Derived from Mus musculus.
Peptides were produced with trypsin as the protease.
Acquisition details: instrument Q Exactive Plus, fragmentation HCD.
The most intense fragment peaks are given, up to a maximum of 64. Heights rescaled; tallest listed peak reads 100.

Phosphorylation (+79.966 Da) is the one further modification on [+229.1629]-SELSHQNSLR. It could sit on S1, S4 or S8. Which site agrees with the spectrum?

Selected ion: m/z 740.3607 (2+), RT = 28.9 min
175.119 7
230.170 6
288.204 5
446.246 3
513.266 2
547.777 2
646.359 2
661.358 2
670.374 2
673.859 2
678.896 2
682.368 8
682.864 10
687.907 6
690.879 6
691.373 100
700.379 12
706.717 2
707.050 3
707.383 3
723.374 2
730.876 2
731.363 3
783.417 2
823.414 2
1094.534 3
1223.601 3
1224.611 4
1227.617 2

S8 accounts for b(7)++ at 513.266, b(4) at 646.359 and b(5) at 783.417, which S4 cannot do. A fit to b(2) at 446.246, b(7)++ at 513.266 and b(4) at 646.359 is obtained with S8 and not with S1. [+229.1629]-SELSHQNS[+79.9663]LR, with S8 as the site.

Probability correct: 99%
Ions assigned: 175.12 [y(1)], 230.17 [tag ion], 288.20 [y(2)], 446.25 [b(2)], 513.27 [b(7)++], 547.78 [b(8)-H3PO4++], 646.36 [b(4)], 691.37 [precursor-H3PO4++], 731.36 [precursor-H2O++], 783.42 [b(5)], 823.41 [y(7)-H3PO4]